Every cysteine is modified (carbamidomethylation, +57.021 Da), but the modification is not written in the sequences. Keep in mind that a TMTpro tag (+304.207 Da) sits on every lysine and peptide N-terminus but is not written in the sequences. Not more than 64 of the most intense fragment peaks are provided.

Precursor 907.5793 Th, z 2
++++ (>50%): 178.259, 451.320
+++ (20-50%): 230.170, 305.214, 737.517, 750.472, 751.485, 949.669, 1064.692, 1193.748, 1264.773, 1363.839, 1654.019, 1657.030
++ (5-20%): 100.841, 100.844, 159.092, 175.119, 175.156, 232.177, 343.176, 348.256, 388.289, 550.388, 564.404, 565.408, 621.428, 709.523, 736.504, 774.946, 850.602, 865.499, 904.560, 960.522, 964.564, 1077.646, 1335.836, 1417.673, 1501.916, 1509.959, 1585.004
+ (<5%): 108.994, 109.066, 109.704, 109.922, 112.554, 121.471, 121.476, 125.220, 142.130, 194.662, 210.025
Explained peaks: [(451.320, "y1"), (550.388, "y2"), (621.428, "y3"), (750.472, "y4"), (865.499, "y5"), (964.564, "y6"), (1077.646, "y7"), (737.517, "b1"), (850.602, "b2"), (949.669, "b3"), (1064.692, "b4"), (1193.748, "b5"), (1264.773, "b6"), (1363.839, "b7"), (709.523, "a1"), (305.214, "tag ion")]
Potential peptides:
#1 KIVDEAVK [0.99]
Molecular formula: C64[13C]21H147N13[15N]6O22; Calculated mass: 1813.1495 Da; Precursor mass error: -3.0 ppm; Matched intensity: 51%; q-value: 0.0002; From protein: Acetyl-coenzyme A synthetase 2-like, mitochondrial (Acss1, Q99NB1); Species: Mus musculus; Observed mass: 1813.144 Da

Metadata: Material from Mus musculus was analysed. Sample details: material: heart. Peptides were produced with trypsin as the protease. How were the spectra acquired? On Orbitrap Fusion Lumos, using HCD.